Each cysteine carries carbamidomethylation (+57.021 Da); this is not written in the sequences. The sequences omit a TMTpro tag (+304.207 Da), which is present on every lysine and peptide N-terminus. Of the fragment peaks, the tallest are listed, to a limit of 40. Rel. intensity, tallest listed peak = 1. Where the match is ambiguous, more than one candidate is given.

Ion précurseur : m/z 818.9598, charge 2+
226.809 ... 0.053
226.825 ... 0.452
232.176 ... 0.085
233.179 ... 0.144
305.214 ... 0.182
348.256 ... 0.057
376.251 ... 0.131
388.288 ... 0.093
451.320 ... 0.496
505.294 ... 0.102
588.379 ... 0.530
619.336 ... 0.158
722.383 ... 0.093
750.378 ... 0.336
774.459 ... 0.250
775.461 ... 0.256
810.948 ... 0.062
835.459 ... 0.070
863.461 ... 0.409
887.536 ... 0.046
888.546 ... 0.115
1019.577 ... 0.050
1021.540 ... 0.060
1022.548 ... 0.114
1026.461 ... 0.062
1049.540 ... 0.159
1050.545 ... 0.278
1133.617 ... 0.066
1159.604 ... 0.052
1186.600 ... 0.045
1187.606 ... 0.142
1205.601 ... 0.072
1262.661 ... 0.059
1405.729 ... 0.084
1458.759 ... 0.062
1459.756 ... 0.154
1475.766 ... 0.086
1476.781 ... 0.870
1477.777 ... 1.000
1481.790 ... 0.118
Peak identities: 451.320 y1, 588.379 y2, 774.459 y3, 887.536 y4, 376.251 b1, 505.294 b2, 619.336 b3, 750.378 b4, 863.461 b5, 1049.540 b6, 1186.600 b7, 348.256 a1, 722.383 a4, 1021.540 a6, 305.214 intact tag
Peptide candidates:
1. AENMLWHK - 0.99
Chemical formula: C62[13C]14H119N15[15N]4O18S
Calculated mass: 1635.9052 Da
Error: -0.1 ppm
Explained intensity: 40%
Backbone bonds with an ion: 7 of 7
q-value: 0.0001
Measured neutral mass: 1635.905 Da
Order taken from the database: none

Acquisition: The protease here was trypsin. These spectra were measured on Orbitrap Fusion Lumos.